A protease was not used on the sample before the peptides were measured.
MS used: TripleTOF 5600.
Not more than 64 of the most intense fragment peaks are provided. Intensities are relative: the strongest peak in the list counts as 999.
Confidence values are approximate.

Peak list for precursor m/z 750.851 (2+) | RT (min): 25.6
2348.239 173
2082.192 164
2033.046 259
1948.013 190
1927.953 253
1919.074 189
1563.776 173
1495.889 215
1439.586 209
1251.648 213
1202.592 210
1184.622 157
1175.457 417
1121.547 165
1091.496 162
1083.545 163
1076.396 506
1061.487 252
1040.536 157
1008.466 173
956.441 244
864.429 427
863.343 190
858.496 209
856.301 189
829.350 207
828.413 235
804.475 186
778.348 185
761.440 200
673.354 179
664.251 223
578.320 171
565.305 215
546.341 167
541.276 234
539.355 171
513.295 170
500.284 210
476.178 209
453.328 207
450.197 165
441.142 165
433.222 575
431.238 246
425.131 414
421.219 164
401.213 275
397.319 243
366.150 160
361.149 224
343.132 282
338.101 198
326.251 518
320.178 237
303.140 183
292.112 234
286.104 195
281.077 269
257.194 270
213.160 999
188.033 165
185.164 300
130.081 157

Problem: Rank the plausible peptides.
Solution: VLLVGYGTDSASGM(ox)D (0.99)

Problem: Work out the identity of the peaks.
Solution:
  185.16 a2
  213.16 b2
  281.08 y2
  338.10 y3
  425.13 y4
  856.30 y9
  1076.40 y11
  1175.46 y12
  1202.59 b13-H2O

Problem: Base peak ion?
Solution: The ion b2 gives the peak at m/z 213.160; it corresponds to the first 2 residues (VL), charge 1+.

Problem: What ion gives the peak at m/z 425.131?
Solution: m/z 425.131 corresponds to y4, i.e. the last 4 residues (SGMD), charge 1+.

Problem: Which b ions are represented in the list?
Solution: b2.

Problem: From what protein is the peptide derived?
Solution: Dipeptidyl peptidase 1 (CTSC, P53634), residues 407 to 421.